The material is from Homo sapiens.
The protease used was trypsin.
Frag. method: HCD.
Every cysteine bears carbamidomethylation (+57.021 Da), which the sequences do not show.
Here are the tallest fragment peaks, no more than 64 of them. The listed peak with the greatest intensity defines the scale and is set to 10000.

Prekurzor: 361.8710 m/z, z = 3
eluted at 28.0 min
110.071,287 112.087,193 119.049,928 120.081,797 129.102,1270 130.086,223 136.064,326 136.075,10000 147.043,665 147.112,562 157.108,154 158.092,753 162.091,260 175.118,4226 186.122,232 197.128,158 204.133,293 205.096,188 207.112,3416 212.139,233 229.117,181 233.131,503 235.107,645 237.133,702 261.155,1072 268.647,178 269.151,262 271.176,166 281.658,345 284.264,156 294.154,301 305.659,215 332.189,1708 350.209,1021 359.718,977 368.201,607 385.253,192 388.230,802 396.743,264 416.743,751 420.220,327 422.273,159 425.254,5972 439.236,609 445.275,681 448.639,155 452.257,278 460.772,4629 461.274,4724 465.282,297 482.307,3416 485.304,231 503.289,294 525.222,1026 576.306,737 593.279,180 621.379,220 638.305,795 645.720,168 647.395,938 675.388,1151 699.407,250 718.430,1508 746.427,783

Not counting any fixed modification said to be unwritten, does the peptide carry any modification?
No, there is none to report.

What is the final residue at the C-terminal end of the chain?
R (arginine).

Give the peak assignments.
imm(R-NH3) = 112.087, imm(Y) = 136.075, y1-H2O = 157.108, y1-NH3 = 158.092, y1 = 175.118, a2 = 207.112, b2 = 235.107, y2-NH3 = 271.176, y6-NH3++ = 359.718, GGPR internal = 368.201, y3 = 385.253, y7-NH3++ = 388.230, y7++ = 396.743, y8-NH3++ = 416.743, y8++ = 425.254, y9-NH3++ = 452.257, y9++ = 460.772, y9++ M+1 = 461.274, y4-NH3 = 465.282, y4 = 482.307, y5-NH3 = 621.379, y6-NH3 = 718.430

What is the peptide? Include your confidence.
YAGGPRPPIR (0.99)

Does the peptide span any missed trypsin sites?
The peptide contains none.